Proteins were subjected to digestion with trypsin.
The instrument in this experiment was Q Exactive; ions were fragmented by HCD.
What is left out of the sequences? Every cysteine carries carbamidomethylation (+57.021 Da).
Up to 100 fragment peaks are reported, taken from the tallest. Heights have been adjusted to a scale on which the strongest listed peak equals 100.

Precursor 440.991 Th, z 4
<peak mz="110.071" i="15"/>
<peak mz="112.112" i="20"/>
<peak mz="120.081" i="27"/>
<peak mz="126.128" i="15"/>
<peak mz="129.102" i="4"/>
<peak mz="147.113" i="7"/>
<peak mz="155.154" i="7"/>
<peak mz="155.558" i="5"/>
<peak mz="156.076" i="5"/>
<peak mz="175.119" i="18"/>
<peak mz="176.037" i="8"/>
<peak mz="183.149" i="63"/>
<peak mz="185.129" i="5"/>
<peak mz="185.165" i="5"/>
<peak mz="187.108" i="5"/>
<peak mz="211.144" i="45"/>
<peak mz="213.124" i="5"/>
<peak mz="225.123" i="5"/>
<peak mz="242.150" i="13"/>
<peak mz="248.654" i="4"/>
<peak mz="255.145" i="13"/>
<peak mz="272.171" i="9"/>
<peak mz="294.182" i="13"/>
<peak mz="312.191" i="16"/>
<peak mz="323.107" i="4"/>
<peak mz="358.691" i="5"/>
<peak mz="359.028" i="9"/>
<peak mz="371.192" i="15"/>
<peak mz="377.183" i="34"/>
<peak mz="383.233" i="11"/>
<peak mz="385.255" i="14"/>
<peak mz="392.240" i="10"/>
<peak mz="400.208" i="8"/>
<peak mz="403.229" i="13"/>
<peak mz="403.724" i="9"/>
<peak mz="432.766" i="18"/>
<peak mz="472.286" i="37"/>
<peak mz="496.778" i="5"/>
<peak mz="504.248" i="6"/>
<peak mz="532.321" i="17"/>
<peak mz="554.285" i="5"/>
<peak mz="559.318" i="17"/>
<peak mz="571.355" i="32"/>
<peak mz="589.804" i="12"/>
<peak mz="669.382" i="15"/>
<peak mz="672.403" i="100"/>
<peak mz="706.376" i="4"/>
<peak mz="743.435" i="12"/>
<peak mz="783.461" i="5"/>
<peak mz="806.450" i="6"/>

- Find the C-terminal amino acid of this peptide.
  It is arginine (R).

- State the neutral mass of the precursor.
  With 1.00728 as the proton mass, (m/z − 1.00728) × 4 = 1759.935 Da.

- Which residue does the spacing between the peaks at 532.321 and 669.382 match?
  gap=137.061; residue=histidine (H); residue mass=137.059

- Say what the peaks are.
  {"175.119": "y1 +R", "385.255": "y3 +PL", "532.321": "y4 +F", "669.382": "y5 +H", "403.724": "y6++ +H", "496.778": "y8++ +VS", "554.285": "y9++ +D", "589.804": "y10++ +A", "242.150": "b2 +LQ", "371.192": "b3 +E", "225.123": "b2-NH3", "110.071": "H immonium", "120.081": "F immonium"}

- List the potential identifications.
  1) LQELVADVSHHFPLR, probability 98%

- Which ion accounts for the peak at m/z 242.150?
  m/z 242.150 is b2: the first 2 residues (LQ), charge 1+.

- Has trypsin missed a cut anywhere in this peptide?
  No missed sites.

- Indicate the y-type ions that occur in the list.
  y1, y3, y4, y5, y6, y8, y9 and y10.